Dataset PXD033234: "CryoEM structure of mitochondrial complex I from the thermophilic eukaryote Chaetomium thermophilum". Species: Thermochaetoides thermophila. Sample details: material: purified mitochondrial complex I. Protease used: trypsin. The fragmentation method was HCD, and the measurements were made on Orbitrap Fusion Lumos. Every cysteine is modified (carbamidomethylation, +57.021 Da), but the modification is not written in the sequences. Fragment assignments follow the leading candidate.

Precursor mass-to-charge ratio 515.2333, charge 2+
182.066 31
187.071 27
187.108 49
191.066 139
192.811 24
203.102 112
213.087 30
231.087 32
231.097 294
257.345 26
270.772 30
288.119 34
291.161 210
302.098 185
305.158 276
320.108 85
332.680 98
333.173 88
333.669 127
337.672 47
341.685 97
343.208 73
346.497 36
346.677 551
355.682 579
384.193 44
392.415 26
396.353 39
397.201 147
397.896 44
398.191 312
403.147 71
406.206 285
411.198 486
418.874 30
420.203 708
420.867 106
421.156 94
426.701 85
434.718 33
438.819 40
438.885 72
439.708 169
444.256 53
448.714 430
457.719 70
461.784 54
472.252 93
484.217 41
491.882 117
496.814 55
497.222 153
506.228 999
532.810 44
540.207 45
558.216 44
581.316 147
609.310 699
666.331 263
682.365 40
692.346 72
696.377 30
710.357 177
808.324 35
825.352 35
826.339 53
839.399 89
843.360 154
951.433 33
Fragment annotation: 191.066 -> y2+; 320.108 -> y3+; 421.156 -> y4+; 558.216 -> y5+; 843.360 -> y7+; 187.108 -> b2+; 343.208 -> b3+; 472.252 -> b4+; 609.310 -> b5+; 305.158 -> b5++; 710.357 -> b6+; 355.682 -> b6++; 839.399 -> b7+; 420.203 -> b7++; 448.714 -> b8++; 302.098 -> y3-H2O+; 403.147 -> y4-H2O+; 540.207 -> y5-H2O+; 825.352 -> y7-H2O+; 826.339 -> y7-NH3+; 692.346 -> b6-H2O+; 346.677 -> b6-H2O++; 411.198 -> b7-H2O++; 439.708 -> b8-H2O++; 444.256 -> a4+; 581.316 -> a5+; 682.365 -> a6+; 506.228 -> precursor-H2O++; 187.071 -> int(EG); 203.102 -> int(TE-CO); 213.087 -> int(TE-H2O); 231.097 -> int(TE); 288.119 -> int(TEG)
Potential peptides:
1. SVREHTEGD	0.99
Formula: C40H64N14O18
Precursor mass error: -0.2 ppm
Explained intensity: 70%
Bond coverage: 7 of 8
From protein: Putative heat shock protein (CTHT_0042100, G0SAF6)
Position in protein: 102-110
Specificity: one end was not made by the enzyme
Residues whose order the peaks leave open: S1-V2